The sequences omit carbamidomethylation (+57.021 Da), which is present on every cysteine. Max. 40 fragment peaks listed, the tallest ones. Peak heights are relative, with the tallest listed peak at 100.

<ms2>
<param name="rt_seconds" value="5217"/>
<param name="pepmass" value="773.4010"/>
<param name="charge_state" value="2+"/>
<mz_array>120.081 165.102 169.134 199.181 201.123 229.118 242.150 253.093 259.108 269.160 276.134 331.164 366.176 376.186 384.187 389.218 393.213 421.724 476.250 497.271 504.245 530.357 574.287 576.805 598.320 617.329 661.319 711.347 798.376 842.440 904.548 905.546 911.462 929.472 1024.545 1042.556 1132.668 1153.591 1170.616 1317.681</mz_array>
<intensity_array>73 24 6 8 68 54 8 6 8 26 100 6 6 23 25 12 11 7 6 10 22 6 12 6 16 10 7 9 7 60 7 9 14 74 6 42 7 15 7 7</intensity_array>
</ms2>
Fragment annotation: y2 at 269.160, y3 at 384.187, y4 at 497.271, y5 at 598.320, y7 at 842.440, y7²⁺ at 421.724, y8 at 929.472, y9 at 1042.556, y10 at 1170.616, y11 at 1317.681, b2 at 229.118, b3 at 376.186, b4 at 504.245, b5 at 617.329, y3-H2O at 366.176, y8-H2O at 911.462, y9-H2O at 1024.545, y10-NH3 at 1153.591, y10-H2O²⁺ at 576.805, a2 at 201.123, a4 at 476.250, internal-QL at 242.150, internal-DH at 253.093, internal-FQ at 276.134, internal-IFQ at 389.218, internal-PFTID at 574.287, internal-PFTIDH at 711.347, F immonium at 120.081
Hits:
1. DIFQLSPFTIDHL (99%)
Modified residues: none
Precursor mass error: -0.0 ppm
Backbone bonds with an ion: 9 of 12
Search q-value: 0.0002
Neutral mass: 1544.787 Da
Residues whose order the peaks leave open: D1-I2, P7-F8, H12-L13

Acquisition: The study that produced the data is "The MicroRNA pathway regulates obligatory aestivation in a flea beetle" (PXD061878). Sample origin: Psylliodes chrysocephalus. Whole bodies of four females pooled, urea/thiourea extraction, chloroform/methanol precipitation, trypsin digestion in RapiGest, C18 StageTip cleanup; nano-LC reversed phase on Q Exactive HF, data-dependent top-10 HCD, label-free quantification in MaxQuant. The sample: material: whole body, adult females (pool of 4). The enzyme used for digestion was trypsin. MS2 fragmentation method: HCD.